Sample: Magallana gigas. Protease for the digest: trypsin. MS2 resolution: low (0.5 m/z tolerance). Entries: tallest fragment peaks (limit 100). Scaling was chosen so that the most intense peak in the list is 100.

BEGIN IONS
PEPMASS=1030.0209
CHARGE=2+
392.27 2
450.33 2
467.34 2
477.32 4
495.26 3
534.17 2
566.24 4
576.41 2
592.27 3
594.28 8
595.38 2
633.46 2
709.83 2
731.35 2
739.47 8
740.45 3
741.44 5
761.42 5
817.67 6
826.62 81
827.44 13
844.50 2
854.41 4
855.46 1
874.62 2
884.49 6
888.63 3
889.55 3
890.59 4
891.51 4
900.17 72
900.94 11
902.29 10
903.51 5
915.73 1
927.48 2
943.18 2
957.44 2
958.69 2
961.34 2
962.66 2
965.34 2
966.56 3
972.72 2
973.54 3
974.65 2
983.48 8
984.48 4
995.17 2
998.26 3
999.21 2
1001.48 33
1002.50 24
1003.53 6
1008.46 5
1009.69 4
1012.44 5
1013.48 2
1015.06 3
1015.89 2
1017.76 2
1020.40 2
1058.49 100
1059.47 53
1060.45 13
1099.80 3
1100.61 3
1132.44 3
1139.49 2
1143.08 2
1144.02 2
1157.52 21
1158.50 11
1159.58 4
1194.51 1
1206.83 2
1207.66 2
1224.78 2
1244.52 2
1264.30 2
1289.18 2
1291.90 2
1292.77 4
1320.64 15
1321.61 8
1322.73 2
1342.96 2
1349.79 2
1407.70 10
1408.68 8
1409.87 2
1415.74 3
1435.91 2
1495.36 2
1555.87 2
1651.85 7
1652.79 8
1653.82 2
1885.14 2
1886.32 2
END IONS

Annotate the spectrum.
534.17 [y4], 761.42 [y6 +QV], 1058.49 [y9 +PAE], 1157.52 [y10 +V], 1320.64 [y11 +Y], 1407.70 [y12 +S], 1651.85 [y14 +PF], 826.62 [y14(2+)], 900.17 [y15(2+) +F], 739.47 [b6], 902.29 [b7 +Y], 1001.48 [b8 +V], 884.49 [b7-18], 983.48 [b8-18], 477.32 [a4], 973.54 [a8], 740.45 [b6 iso1], 1002.50 [b8 iso1], 1059.47 [y9 iso1], 1158.50 [y10 iso1], 1321.61 [y11 iso1], 1652.79 [y14 iso1]

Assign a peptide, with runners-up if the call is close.
FIFPFSYVPAEQVMEVR - almost certain, 99%

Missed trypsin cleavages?
Missed sites: 0.

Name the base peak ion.
m/z: 1058.49 | Ion: y9 | Description: the last 9 residues (PAEQVMEVR), charge 1+

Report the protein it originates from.
C2 domain-containing protein (A0A8W8J0S9), residues 1926 to 1942; it is shared, with other genes numbering 8.